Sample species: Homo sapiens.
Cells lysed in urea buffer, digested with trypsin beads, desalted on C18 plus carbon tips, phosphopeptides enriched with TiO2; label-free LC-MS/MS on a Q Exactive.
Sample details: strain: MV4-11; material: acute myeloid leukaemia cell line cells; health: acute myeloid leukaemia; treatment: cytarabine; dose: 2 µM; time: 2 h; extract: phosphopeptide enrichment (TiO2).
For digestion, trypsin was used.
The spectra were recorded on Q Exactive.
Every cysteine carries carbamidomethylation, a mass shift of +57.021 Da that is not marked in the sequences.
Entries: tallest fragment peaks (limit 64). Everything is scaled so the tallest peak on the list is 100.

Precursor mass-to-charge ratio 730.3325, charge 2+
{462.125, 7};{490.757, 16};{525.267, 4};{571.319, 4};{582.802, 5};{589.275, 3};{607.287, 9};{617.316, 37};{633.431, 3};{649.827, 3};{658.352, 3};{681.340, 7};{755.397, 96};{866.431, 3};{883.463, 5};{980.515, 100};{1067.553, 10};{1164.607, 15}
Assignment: AGS[Phospho]PSPQPSGELPR
Confidence in the match: confident, 99%
Modifications: phosphorylation on S3
Molecular formula: C58H95N18O24P
Precursor error: +0.0 ppm
Intensity explained: 95%
Cleavages seen: 7 of 13
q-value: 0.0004
Fragment ions:
y5+ 571.319
y6+ 658.352
y7+ 755.397
y8+ 883.463
y9+ 980.515
y9++ 490.757
y10+ 1067.553
y11+ 1164.607
y11++ 582.802
y8-NH3+ 866.431
y10-H2O++ 525.267
y12-H3PO4++ 617.316
b7-H3PO4+ 607.287
prec-H3PO4++ 681.340